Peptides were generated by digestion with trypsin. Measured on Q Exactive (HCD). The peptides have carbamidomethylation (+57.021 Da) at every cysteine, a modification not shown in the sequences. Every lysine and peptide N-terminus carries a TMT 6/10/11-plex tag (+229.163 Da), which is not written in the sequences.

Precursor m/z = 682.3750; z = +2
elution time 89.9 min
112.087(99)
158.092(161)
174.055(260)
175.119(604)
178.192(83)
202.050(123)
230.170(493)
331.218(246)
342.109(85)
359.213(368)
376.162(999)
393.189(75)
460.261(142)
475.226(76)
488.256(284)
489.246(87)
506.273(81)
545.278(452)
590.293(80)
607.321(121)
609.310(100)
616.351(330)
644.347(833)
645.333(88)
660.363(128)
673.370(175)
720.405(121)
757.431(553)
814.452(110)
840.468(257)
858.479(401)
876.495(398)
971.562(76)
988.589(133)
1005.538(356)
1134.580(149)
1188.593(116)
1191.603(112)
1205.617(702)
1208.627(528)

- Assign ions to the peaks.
  175.12,y1
393.19,y2
506.27,y3
607.32,y4
720.41,y5
876.50,y7
1005.54,y8
359.21,b1
488.26,b2
545.28,b3
644.35,b4
757.43,b5
858.48,b6
971.56,b7
158.09,y1-17
376.16,y2-17
489.25,y3-17
590.29,y4-17
840.47,b6-18
331.22,a1
460.26,a2
616.35,a4
673.37,precursor-18^2+
112.09,imm(R-17)
230.17,intact tag

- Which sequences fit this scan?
  1. EEGVLTLW(diox)R - fairly confident